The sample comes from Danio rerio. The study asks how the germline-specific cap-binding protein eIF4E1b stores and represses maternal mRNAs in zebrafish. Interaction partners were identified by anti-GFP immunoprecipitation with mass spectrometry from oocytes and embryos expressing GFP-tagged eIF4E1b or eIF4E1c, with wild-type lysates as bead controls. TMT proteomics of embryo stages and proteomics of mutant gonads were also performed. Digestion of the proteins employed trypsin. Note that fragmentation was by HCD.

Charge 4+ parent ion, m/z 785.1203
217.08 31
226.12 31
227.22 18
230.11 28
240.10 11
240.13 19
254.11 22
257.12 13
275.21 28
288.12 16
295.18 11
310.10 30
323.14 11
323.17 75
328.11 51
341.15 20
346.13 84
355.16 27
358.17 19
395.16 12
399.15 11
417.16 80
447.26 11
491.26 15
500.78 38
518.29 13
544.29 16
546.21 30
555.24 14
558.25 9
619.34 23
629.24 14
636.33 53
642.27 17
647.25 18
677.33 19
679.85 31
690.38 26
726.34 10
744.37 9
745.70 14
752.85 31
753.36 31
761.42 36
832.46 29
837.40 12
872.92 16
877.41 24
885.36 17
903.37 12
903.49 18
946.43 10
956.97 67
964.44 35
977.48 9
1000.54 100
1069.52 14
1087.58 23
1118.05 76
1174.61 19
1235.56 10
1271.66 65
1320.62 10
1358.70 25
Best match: [Acetyl]-SSEAETQQPPQPAADAESPSSPAAAATAGDKK (confidence 99%)
Modifications: acetylation on the N-terminus | Monoisotopic mass: 3136.4433 Da | Intensity explained: 80% | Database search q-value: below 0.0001 | From protein: Y-box-binding protein 1 (ybx1, B5DE31) | Protein positions: 2-33 | Measured neutral mass: 3136.452 Da
Peak labels: 275.21 is y2, 447.26 is y4, 518.29 is y5, 619.34 is y6, 690.38 is y7, 761.42 is y8, 832.46 is y9, 903.49 is y10, 1000.54 is y11, 500.78 is y11^2, 1087.58 is y12, 544.29 is y12^2, 1174.61 is y13, 1271.66 is y14, 636.33 is y14^2, 1358.70 is y15, 679.85 is y15^2, 744.37 is y16^2, 837.40 is y18^2, 872.92 is y19^2, 956.97 is y21^2, 1069.52 is y23^2, 1118.05 is y24^2, 745.70 is y24^3, 217.08 is b2, 346.13 is b3, 417.16 is b4, 546.21 is b5, 647.25 is b6, 903.37 is b8, 328.11 is b3-H2O, 399.15 is b4-H2O, 629.24 is b6-H2O, 885.36 is b8-H2O, 226.12 is internal-QP, 230.11 is internal-TQ, 240.13 is internal-PAA, 257.12 is internal-QQ, 288.12 is internal-SEA, 323.17 is internal-QPP, 355.16 is internal-PAAD, 358.17 is internal-TQQ, 491.26 is internal-PPQPA, 555.24 is internal-PAADAE